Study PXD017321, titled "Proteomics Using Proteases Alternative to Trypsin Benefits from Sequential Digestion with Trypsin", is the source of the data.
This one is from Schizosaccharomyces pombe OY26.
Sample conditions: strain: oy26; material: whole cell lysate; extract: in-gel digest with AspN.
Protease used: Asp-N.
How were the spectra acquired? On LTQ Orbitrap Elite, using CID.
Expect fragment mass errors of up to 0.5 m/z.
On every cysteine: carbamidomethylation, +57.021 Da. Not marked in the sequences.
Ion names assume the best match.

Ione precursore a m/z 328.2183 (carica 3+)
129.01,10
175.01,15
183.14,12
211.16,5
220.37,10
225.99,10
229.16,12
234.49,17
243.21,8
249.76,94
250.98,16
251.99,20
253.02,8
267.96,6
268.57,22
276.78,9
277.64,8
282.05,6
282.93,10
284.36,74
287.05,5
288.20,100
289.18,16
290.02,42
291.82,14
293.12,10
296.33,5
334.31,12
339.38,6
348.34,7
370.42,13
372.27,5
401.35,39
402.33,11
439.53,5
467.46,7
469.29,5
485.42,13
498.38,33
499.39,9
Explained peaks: 175.01: y1 +R, 288.20: y2 +L, 401.35: y3 +I, 498.38: y4 +P, 249.76: y4++, 370.42: y6++ +KL, 290.02: y7+++ +K, 372.27: b3 +DKK, 485.42: b4 +L, 243.21: b4++, 291.82: b5++ +P, 348.34: b6++ +I, 402.33: y3 iso1, 499.39: y4 iso1
Best candidate: DKKLPILR (confident, 99%)
Modifications: none
Explained intensity: 55%
Bond coverage: 7 of 7
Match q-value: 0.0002
Protein's organism: Schizosaccharomyces pombe
Residues the ladder does not order: none